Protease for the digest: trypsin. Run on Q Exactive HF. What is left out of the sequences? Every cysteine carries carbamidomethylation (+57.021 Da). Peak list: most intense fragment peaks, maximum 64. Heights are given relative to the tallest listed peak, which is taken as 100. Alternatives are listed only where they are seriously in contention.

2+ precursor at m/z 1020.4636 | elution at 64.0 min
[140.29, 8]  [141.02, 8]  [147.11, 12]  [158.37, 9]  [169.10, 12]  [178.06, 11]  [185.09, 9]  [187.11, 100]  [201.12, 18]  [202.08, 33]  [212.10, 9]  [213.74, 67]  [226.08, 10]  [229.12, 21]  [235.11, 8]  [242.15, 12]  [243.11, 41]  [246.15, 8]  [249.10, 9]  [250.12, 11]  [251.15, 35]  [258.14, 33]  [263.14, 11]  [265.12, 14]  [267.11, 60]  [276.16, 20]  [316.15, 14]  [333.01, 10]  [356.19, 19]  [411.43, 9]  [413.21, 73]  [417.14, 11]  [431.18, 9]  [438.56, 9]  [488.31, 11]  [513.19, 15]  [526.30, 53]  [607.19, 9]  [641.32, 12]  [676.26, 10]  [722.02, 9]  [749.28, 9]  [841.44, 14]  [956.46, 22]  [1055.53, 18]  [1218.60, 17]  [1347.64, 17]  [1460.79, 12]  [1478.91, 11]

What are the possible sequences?
  DVSNNYEYVDSIDLHEK [high, 99%]

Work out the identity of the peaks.
147.11 y1; 276.16 y2; 413.21 y3; 526.30 y4; 641.32 y5; 841.44 y7; 956.46 y8; 1055.53 y9; 1218.60 y10; 1347.64 y11; 258.14 y2-H2O; 513.19 b5-NH3; 676.26 b6-NH3; 187.11 a2; 201.12 SI internal; 202.08 SN internal; 229.12 ID internal; 249.10 HE-H2O internal; 251.15 LH internal; 263.14 YV internal; 267.11 HE internal; 316.15 DSI internal; 431.18 DSID internal

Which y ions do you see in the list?
y1, y2, y3, y4, y5, y7, y8, y9, y10 and y11.

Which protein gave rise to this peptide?
Eukaryotic translation initiation factor 3 subunit I (TIF34, P40217), residues 181 to 197.